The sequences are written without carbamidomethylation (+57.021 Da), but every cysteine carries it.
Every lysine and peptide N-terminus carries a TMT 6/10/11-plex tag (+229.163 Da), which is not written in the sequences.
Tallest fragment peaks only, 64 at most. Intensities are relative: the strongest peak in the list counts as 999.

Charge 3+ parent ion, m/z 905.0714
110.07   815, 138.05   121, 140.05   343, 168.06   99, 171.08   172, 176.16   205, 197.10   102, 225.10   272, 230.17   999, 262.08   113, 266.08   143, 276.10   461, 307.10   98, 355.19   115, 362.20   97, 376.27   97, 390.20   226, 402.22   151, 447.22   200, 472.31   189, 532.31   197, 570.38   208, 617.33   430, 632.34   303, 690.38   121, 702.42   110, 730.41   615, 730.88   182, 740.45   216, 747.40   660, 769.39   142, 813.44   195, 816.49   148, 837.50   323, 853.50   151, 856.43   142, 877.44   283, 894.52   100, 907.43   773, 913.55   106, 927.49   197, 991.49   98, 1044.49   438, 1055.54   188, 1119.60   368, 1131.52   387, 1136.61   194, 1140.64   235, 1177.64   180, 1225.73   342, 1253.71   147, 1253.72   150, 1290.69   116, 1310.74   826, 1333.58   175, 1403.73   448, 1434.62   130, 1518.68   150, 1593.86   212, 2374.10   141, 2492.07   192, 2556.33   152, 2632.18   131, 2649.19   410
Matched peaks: 276.10: y2 +PC, 690.38: y4 +GK, 747.40: y5 +G, 907.43: y6 +C, 1044.49: y7 +H, 1131.52: y8 +S, 1333.58: y10 +SD, 1434.62: y11 +T, 390.20: b1 +C, 447.22: b2 +G, 617.33: b4 +IG, 730.41: b5 +L, 877.44: b6 +M(+15.99), 991.49: b7 +N, 813.44: b6-64, 927.49: b7-64, 1055.54: b8-64, 1518.68: b12-64, 2374.10: b18-64, 362.20: a1, 532.31: a3, 702.42: a5, 472.31: internal GGK, 632.34: internal CGGK, 110.07: Imm-H, 230.17: cleaved tag
Candidate: CGIGLM(+15.99)NQCTSDSHCGGKPC (confidence 0.99)
Formula: C101[13C]8H179N31[15N]2O37S5; Intensity explained: 52%; Backbone bonds with an ion: 14 of 19; From protein: Uncharacterized protein (NEMVEDRAFT_v1g197457, A7RI46); Organism: Nematostella vectensis; Precursor neutral mass: 2712.192 Da; Peptide ends: one end was not made by the enzyme

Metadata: Source species: Nematostella vectensis. Recorded for this sample: material: decellularized mesoglea (extracellular matrix). The peptides result from digestion with trypsin. Data were collected on Q Exactive.